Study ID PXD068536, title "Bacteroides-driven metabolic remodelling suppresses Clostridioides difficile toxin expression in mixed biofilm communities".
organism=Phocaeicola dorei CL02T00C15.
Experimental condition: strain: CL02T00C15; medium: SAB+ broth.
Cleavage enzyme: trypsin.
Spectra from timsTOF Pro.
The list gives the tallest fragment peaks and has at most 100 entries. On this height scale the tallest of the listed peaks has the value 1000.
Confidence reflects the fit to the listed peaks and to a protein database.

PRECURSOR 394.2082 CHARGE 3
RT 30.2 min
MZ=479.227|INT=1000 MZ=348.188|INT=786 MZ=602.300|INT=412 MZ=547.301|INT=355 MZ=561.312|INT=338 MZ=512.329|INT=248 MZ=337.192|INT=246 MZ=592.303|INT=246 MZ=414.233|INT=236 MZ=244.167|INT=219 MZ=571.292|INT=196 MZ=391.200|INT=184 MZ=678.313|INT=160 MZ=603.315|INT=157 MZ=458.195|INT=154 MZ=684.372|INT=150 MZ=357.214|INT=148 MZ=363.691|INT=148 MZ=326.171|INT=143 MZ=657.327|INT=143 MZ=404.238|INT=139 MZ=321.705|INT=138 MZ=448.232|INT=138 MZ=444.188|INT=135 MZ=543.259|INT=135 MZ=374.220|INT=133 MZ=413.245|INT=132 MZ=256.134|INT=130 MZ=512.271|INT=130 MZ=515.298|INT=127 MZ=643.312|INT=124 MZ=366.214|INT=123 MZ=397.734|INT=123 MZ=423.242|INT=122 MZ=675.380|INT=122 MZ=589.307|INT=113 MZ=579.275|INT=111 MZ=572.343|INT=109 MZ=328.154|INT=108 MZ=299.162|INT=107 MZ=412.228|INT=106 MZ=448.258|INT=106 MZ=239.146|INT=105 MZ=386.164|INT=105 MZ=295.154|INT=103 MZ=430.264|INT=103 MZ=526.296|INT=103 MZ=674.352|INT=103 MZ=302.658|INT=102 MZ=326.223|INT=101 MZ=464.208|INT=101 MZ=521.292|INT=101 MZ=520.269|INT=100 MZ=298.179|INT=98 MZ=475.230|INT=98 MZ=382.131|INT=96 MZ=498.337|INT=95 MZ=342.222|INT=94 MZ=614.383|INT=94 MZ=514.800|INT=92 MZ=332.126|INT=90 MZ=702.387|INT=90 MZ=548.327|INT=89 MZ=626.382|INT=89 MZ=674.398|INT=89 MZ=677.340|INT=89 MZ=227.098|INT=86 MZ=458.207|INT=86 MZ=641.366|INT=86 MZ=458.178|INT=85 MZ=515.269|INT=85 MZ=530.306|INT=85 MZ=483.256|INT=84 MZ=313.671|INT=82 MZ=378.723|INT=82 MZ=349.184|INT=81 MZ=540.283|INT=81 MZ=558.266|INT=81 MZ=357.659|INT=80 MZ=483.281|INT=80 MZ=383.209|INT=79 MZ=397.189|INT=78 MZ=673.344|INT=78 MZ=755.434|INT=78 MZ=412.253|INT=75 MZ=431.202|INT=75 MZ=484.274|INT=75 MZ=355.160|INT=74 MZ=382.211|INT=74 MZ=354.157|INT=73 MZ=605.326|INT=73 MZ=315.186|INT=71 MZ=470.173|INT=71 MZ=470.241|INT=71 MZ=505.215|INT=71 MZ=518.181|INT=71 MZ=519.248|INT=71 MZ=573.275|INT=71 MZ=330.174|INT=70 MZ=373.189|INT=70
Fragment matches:
* 348.188 = y_4
* 479.227 = y_5
* 592.303 = y_6
* 357.214 = b_3
* 589.307 = b_5
* 295.154 = b_5^2
* 702.387 = b_6
* 330.174 = y_4-H2O
* 470.241 = b_4-H2O
* 571.292 = b_5-H2O
* 684.372 = b_6-H2O
Call: LKDMTLMGGSK
Estimated probability: 0.90
Modified residues: none
Elemental formula: C49H89N13O16S2
Precursor mass error: +3.0 ppm
Intensity explained: 22%
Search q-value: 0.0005
Measured neutral mass: 1179.603 Da